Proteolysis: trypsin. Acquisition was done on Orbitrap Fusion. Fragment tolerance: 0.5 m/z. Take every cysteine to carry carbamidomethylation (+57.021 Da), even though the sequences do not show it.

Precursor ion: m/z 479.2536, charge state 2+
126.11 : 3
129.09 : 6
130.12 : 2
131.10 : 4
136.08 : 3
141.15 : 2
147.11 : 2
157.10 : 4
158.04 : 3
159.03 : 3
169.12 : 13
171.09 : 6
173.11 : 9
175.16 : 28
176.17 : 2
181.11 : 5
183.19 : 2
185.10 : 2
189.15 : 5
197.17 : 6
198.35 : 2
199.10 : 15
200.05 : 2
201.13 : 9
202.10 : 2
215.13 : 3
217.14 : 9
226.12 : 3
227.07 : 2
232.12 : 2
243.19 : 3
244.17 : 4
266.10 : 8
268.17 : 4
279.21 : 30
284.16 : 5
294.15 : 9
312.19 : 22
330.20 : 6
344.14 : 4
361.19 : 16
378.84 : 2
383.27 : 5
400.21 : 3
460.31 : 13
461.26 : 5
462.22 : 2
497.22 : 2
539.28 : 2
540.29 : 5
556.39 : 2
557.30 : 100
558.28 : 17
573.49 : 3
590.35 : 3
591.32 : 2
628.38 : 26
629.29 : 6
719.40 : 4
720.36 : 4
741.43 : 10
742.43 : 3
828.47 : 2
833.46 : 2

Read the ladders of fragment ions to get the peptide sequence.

The precursor, m/z 479.2536 with charge state 2+, has neutral mass 956.493 Da.

The y ladder begins at 19.018 (water plus a proton) and is read from the C-terminus:
y1 175.16: +156.14 = R
y? 361.19: +186.03 = a gap, perhaps W, or A + D, or E + G, or S + V
y? 460.31: +99.12 = V
y? 557.30: +96.99 = P
y? 628.38: +71.08 = A
y? 741.43: +113.05 = L/I
y? 828.47: +87.04 = S
Delta mass, final y ion to intact peptide (MH+): 129.03 = E

From the N-terminus, the b series, with one proton (1.007) as its origin:
b2 217.14: +216.13 = a gap, perhaps D + T, or E + S
b3 330.20: +113.06 = L/I

Result: ESLAPV{186.03}R, incomplete where a mass is shown. Mass does not tell L from I, so L stands for either.

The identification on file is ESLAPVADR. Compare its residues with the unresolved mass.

186.03 Da is AD, whose residues add up to 186.064.
Total: 956.493 Da calculated, 956.493 Da from the precursor.

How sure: 99%
Assigned peaks:
| m/z | ion |
|---|---|
| 175.16 | y1 |
| 361.19 | y3 |
| 460.31 | y4 |
| 557.30 | y5 |
| 279.21 | y5^2 |
| 628.38 | y6 |
| 741.43 | y7 |
| 828.47 | y8 |
| 217.14 | b2 |
| 330.20 | b3 |
| 157.10 | y1-18 |
| 344.14 | y3-17 |
| 539.28 | y5-18 |
| 540.29 | y5-17 |
| 199.10 | b2-18 |
| 312.19 | b3-18 |
| 383.27 | b4-18 |
| 189.15 | a2 |
| 461.26 | y4 isotope |
| 558.28 | y5 isotope |
| 629.29 | y6 isotope |
| 742.43 | y7 isotope |